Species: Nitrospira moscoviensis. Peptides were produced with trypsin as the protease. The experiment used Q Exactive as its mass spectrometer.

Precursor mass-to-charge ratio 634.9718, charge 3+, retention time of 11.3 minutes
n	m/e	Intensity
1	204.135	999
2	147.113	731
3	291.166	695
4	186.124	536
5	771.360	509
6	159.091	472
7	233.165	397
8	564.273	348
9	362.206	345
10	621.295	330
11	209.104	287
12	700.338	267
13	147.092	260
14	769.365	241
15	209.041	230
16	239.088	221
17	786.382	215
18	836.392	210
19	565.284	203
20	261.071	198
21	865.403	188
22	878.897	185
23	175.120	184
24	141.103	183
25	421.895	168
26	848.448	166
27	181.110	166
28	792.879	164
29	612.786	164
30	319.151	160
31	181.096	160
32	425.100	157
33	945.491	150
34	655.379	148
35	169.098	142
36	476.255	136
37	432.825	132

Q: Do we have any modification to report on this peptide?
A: No reportable modification.

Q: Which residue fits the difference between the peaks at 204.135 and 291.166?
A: With a residue mass of 87.032, serine (S) matches the gap of 87.031.

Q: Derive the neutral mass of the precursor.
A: Neutral mass = 3 × (m/z − 1.00728) = 1901.894 Da.

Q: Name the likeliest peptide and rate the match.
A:
* RGATERDGFHNWNASGK (prob. 0.99)

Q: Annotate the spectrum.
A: 147.11 is y1; 159.09 is imm(W); 186.12 is y2-H2O; 204.14 is y2; 291.17 is y3; 362.21 is y4; 476.26 is y5; 564.27 is b10²⁺; 612.79 is b11-NH3²⁺; 621.30 is b11²⁺; 769.37 is b7-NH3; 771.36 is b13²⁺; 786.38 is b7; 836.39 is y15-H2O²⁺; 865.40 is y16-NH3²⁺; 878.90 is b16²⁺

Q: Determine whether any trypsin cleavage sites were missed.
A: 2 (after R1 and R6).

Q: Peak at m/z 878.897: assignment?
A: The ion at m/z 878.897 is b16²⁺, corresponding to the first 16 residues (RGATERDGFHNWNASG), charge 2+.

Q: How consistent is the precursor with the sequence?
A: Calculation gives m/z 634.9700, hence an error of +2.9 ppm.

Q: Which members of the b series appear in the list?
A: b7, b10, b11, b13 and b16.